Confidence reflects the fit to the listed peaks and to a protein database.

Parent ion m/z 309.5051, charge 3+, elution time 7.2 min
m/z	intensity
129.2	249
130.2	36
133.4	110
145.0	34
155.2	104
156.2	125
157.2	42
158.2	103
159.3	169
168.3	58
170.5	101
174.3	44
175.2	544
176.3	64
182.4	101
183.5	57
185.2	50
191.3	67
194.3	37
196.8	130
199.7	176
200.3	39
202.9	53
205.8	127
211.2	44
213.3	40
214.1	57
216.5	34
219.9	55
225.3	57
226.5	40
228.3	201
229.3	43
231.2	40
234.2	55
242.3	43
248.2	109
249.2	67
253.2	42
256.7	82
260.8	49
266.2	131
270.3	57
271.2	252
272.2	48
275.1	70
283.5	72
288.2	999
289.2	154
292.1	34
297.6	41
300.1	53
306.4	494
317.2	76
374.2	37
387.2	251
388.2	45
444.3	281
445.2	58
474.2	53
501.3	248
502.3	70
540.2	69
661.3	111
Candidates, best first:
#1 HKC(+57.02)GGVLR: high
PTMs: carbamidomethylation on C3 | Monoisotopic mass: 925.4916 Da | Mass error: +2.0 ppm | Matched intensity: 39% | Bonds covered: 6 of 7 | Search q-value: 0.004 | Measured neutral mass: 925.493 Da | Cleavage: one end was not made by the enzyme | Stretches of unproven order: H1-K2
Interpreted peaks:
| m/z | ion |
|---|---|
| 175.2 | y1 |
| 248.2 | b2-H2O |
| 266.2 | b2 |
| 288.2 | y2 |
| 387.2 | y3 |
| 388.2 | y3 iso1 |
| 444.3 | y4 |
| 445.2 | y4 iso1 |
| 501.3 | y5 |
| 502.3 | y5 iso1 |
| 540.2 | b5 |
| 661.3 | y6 |

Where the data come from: Sample origin: Sus scrofa domesticus. The study asks which proteins in seminal plasma extracellular vesicles relate to sperm motility in boars. Eight Duroc boars were split into high and low sperm motility groups (four each), and vesicle proteomes were compared by label-free LC-MS/MS alongside whole-transcriptome sequencing. Extracellular vesicles isolated by differential ultracentrifugation and 0.22 µm filtration; lysed in 8 M urea, trypsin digested; nano-LC C18 75 min gradient on UltiMate 3000 coupled to Orbitrap Fusion Lumos, positive mode, data-dependent acquisition. Sample details: strain: Duroc; material: seminal plasma extracellular vesicles; method: nano-LC C18, Orbitrap Fusion Lumos, positive mode, data-dependent acquisition. Digested with trypsin. Frag. method: HCD. The fragment scans are low resolution (about ±0.5 m/z).